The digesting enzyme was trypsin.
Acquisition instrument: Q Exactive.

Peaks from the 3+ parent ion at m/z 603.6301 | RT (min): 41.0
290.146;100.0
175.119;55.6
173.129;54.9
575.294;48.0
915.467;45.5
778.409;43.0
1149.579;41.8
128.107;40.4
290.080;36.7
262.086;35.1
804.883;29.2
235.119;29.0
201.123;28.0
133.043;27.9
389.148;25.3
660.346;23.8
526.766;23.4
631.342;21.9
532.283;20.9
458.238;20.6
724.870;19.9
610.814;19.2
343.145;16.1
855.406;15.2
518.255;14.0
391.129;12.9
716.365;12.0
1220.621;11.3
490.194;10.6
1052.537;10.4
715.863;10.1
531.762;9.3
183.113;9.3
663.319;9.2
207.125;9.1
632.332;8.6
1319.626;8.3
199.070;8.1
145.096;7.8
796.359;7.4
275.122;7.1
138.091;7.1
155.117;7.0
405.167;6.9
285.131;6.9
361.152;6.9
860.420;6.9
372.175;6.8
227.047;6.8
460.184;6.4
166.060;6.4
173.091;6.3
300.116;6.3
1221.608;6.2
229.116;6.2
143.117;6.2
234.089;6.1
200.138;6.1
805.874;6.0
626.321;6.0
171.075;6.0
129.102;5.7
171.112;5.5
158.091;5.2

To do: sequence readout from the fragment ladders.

The precursor, m/z 603.6301 with charge state 3+, has neutral mass 1807.868 Da.

y series, reading in from the C-terminus, initial value water plus a proton (19.018):
y1 175.119: +156.101 = R
y2 290.146: +115.027 = D
y4 518.255: +228.109 = perhaps D + L/I, or E + V, or M + P (order unknown)
y5 631.342: +113.087 = L/I
y6 778.409: +147.067 = F
y7 915.467: +137.058 = H
y8 1052.537: +137.070 = H
y9 1149.579: +97.042 = P
y10 1220.621: +71.042 = A
The gap from the last y ion to the whole peptide (MH+) is 588.25, which corresponds to a gap of unknown composition

Start at 1.007 (a proton) and follow the b series from the N-terminus:
b2 201.123: +200.116 = perhaps L/I + S, or T + V (order unknown)
b3 361.152: +160.029 = C(+57.02)
b4 490.194: +129.042 = E

From b 490.194, y 1220.621 and the neutral mass: 99.07 = V

These singly charged ions give only part of the sequence: <gap 200.116>C(+57.02)EVAPHHFL<gap 228.109>DR. L stands for leucine or isoleucine, which have the same mass.

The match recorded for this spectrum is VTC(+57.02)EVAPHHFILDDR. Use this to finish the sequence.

200.116 Da is VT, whose residues add up to 200.116.
228.109 Da is LD, whose residues add up to 228.111.
The peptide's calculated mass is 1807.868 Da.

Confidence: 99%
Peaks accounted for: y2 290.146; y1 175.119; a2 173.129; y9++ 575.294; y7 915.467; y6 778.409; y9 1149.579; internal C(+57.02)E 290.080; internal TC(+57.02) 262.086; y13++ 804.883; internal PH 235.119; b2 201.123; imm C(cam) 133.043; internal C(+57.02)EV 389.148; y11++ 660.346; y8++ 526.766; y5 631.342; y7++ 458.238; y12++ 724.870; y10++ 610.814; b3-H2O 343.145; y14++ 855.406; y4 518.255; internal TC(+57.02)E 391.129; y12-H2O++ iso1 716.365; y10 1220.621; b4 490.194; y8 1052.537; y12-H2O++ 715.863; b2-H2O 183.113; internal PH-CO 207.125; internal PHHFI 632.332; internal HH 275.122; b3 361.152; internal PHH 372.175; internal C(+57.02)EVA 460.184; internal EV 229.116; internal VA-CO 143.117; internal TC(+57.02)-CO 234.089; internal VA 171.112; y1-NH3 158.091